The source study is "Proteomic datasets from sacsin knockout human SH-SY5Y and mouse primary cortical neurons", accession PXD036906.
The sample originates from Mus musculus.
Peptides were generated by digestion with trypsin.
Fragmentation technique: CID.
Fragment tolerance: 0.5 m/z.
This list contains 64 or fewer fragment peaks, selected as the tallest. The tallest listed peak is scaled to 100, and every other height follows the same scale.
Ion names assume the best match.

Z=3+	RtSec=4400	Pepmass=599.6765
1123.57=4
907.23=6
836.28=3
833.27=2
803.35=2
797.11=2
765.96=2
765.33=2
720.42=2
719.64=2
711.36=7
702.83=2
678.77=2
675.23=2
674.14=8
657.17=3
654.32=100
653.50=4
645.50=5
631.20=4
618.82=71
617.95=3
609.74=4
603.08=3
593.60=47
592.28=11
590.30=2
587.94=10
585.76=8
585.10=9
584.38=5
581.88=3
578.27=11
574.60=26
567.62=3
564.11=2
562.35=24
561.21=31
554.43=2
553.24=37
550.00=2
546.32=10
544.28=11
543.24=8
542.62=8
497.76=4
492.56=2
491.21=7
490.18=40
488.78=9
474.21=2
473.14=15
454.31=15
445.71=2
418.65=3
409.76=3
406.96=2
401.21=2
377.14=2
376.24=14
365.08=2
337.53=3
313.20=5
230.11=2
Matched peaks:
  376.24 y1
  490.18 y2
  561.21 y3
  674.14 y4
  803.35 y5
  617.95 y10^2
  836.28 b6
  418.65 b6^2
  907.23 b7
  454.31 b7^2
  497.76 b8^2
  1123.57 b9
  618.82 b10^2
  654.32 b11^2
  711.36 b12^2
  473.14 y2-17
  543.24 y3-18
  544.28 y3-17
  409.76 b6-18^2
  488.78 b8-18^2
  553.24 b9-18^2
  593.60 precursor-18^3
  377.14 y1 M+1
  474.21 y2-17 M+1
  491.21 y2 M+1
  675.23 y4 M+1
Top hit: [+229.1629]-SVFTTAASELANK[+229.1629]
Probability: 99%
Other possibilities: none close
Chemical formula: C74[13C]8H135N17[15N]2O25; Calculated mass: 1796.0086 Da; Error: -0.5 ppm; Bond coverage: 8 of 12; From protein: E3 SUMO-protein ligase RanBP2 (Ranbp2, Q9ERU9); Residues: 1134-1146; Species: Mus musculus; Stretches of unproven order: S1-F3, T4-A6